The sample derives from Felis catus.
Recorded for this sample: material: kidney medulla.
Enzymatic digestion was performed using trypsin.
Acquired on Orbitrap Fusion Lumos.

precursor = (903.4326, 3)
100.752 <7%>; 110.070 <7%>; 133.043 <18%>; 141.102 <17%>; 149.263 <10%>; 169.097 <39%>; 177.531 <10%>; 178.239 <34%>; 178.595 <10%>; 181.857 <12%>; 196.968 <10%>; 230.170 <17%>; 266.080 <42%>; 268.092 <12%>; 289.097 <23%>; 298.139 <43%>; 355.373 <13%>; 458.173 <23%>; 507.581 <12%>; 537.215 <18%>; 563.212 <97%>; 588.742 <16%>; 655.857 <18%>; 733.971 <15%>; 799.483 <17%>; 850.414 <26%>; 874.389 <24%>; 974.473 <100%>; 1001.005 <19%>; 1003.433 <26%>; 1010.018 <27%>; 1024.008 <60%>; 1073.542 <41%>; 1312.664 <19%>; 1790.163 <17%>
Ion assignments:
  266.080 y2
  563.212 y5
  537.215 b4
  874.389 b7
  1003.433 b8
  974.473 b15^2
  1024.008 b16^2
  1073.542 b17^2
  141.102 internal-PA-28
  169.097 internal-PA
  289.097 internal-C(cam)Q
  298.139 internal-PAE
  458.173 internal-PAEC(cam)
  110.070 H immonium
  133.043 C(cam) immonium
  230.170 cleaved tag
Peptide matches:
* FTC(cam)QVTHEGSTVEK(tmt)NVVPAEC(cam)S	highly likely, 90%
Modifications: carbamidomethylation on C3, a TMT 6/10/11-plex tag on K14 and carbamidomethylation on C21
Molecular formula: C111[13C]4H183N30[15N]O40S2
Calculated mass: 2707.2785 Da
Observed mass: 2707.276 Da
Order taken from the database: F1-Q4, V5-H7, G9-N15, P18-E20, C21-S22